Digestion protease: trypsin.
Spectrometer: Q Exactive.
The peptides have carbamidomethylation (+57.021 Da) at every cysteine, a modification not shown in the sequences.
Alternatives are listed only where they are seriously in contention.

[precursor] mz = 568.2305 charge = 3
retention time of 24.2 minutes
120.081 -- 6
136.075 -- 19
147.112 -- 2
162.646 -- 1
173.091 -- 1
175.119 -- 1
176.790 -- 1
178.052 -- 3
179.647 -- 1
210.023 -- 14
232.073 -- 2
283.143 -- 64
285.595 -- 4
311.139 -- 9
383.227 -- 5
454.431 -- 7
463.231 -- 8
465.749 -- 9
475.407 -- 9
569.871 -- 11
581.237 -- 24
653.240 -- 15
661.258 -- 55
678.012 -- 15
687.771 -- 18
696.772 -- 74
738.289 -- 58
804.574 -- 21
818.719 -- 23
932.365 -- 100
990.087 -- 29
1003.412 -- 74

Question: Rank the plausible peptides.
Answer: YFACGTAGHCDQGMK
Certainty: 99%

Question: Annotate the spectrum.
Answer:
y1+: 147.112
y4+: 463.231
y6+: 738.289
y8+: 932.365
y9+: 1003.412
y11++: 581.237
y12++: 661.258
y13++: 696.772
b2+: 311.139
y13-H2O++: 687.771
a2+: 283.143
int. TA: 173.091
int. AC: 232.073
imm. F: 120.081
imm. Y: 136.075

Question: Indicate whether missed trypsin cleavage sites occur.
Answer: None present.

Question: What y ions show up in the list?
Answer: y1, y4, y6, y8, y9, y11, y12 and y13.

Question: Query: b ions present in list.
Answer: b2.

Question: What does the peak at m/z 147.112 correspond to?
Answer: For m/z 147.112, the assignment is y1+: the last residue (K), charge 1+.